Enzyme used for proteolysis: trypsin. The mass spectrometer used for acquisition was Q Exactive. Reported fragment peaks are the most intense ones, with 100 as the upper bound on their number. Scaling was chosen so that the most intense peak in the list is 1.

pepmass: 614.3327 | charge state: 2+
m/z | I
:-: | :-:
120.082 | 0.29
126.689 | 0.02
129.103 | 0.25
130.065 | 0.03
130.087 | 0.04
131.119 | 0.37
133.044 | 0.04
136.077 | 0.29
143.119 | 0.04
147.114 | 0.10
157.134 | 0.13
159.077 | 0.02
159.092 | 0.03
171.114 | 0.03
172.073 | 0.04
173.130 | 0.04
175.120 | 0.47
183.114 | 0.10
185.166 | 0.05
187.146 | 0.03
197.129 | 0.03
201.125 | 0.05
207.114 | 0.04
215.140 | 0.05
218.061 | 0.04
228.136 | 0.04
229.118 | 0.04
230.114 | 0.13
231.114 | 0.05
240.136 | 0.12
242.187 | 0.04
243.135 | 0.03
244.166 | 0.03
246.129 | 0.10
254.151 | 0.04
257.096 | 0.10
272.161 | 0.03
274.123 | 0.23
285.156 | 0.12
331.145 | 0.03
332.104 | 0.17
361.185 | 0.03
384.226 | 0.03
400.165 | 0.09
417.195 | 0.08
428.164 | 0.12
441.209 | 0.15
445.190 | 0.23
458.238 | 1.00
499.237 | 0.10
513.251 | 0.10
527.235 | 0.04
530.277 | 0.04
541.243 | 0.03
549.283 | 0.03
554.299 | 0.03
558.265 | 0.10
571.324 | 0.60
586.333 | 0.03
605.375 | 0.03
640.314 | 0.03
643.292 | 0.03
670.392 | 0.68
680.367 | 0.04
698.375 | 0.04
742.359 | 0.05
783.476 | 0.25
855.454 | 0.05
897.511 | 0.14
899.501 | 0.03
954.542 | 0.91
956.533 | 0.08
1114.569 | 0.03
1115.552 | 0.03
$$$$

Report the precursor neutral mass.
1226.651 Da [(m/z − 1.00728) × 2].

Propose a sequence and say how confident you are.
LC(+57.02)GNLVIPADR (99%)

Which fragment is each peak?
m/z 133.04: imm(C(cam))
m/z 172.07: internal GN
m/z 175.12: y1
m/z 218.06: internal C(+57.02)G
m/z 228.14: internal NL
m/z 246.13: a2
m/z 274.12: b2
m/z 285.16: internal GNL
m/z 331.15: b3
m/z 332.10: internal C(+57.02)GN
m/z 361.19: y3
m/z 384.23: internal GNLV
m/z 417.20: a4
m/z 428.16: b4-17
m/z 441.21: y4-17
m/z 445.19: b4
m/z 458.24: y4
m/z 541.24: b5-17
m/z 554.30: y5-17
m/z 571.32: y5
m/z 640.31: b6-17
m/z 670.39: y6
m/z 783.48: y7
m/z 897.51: y8
m/z 954.54: y9
m/z 1114.57: y10

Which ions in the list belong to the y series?
y1, y3, y4, y5, y6, y7, y8, y9 and y10.

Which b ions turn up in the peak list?
b2, b3 and b4.

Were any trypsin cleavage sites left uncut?
Zero.